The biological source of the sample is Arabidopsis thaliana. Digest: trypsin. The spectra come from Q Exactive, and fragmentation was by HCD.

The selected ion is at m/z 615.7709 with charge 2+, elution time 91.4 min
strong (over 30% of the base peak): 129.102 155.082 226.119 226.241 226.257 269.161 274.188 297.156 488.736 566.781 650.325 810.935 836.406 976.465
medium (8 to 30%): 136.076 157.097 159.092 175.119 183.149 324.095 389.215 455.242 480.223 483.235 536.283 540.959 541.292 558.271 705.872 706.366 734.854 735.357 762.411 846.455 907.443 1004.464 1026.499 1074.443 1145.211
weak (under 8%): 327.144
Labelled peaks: a2 129.102, b2 157.097, imm. W 159.092, y1 175.119, b3-H3PO4 226.119, y2 274.188, b4-H3PO4 297.156, b3 324.095, y3 389.215, b5-H3PO4 483.235, y8-H3PO4++ 488.736, y4 536.283, prec-H3PO4++ 566.781, y5 650.325, y6 836.406, y7 907.443, y8-H3PO4 976.465, y8 1074.443
Assignment: GVS(+79.97)AWNFDVR [99%]
Mods: phosphorylation on S3; Monoisotopic mass: 1229.5230 Da; Explained intensity: 62%; Species: Arabidopsis thaliana; Neutral mass: 1229.527 Da; Order taken from the database: G1-V2